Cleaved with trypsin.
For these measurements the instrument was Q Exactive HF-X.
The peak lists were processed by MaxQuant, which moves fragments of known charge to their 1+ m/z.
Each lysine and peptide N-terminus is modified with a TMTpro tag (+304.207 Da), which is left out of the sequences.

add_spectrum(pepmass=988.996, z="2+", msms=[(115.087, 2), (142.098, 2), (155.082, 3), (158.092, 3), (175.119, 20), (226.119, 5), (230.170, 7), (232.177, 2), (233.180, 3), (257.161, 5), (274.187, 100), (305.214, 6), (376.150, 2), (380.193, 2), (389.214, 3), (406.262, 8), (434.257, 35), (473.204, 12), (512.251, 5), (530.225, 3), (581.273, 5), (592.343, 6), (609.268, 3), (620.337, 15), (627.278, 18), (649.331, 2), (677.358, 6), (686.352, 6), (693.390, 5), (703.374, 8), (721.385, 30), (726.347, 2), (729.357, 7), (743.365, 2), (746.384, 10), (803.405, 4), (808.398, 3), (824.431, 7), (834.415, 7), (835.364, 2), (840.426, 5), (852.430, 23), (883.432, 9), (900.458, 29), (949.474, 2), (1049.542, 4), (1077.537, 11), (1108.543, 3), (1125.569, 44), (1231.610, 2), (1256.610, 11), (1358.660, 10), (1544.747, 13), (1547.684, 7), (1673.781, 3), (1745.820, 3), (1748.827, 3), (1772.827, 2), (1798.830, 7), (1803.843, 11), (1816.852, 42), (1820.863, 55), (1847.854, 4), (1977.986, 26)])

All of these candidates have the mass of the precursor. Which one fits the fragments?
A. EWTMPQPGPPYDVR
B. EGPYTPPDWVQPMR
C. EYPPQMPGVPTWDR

Choice A (EWTMPQPGPPYDVR). b and y ions with a match: 16 for A, 4 for B and 2 for C.

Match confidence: 0.99
Annotated peaks: 155.082 = internal-PG, 158.092 = y1-17, 175.119 = y1, 226.119 = internal-PQ, 257.161 = y2-17, 274.187 = y2, 305.214 = intact tag, 376.150 = internal-PYD, 380.193 = internal-PQPG, 389.214 = y3, 406.262 = a1, 434.257 = b1, 473.204 = internal-PPYD, 512.251 = internal-PGPPY, 592.343 = a2, 620.337 = b2, 627.278 = internal-PGPPYD, 649.331 = y5, 693.390 = a3, 703.374 = b3-18, 721.385 = b3, 729.357 = y6-17, 746.384 = y6, 803.405 = y7, 824.431 = a4, 834.415 = b4-18, 852.430 = b4, 883.432 = y8-17, 900.458 = y8, 949.474 = b5, 1049.542 = a6, 1077.537 = b6, 1108.543 = y10-17, 1125.569 = y10, 1231.610 = b8, 1256.610 = y11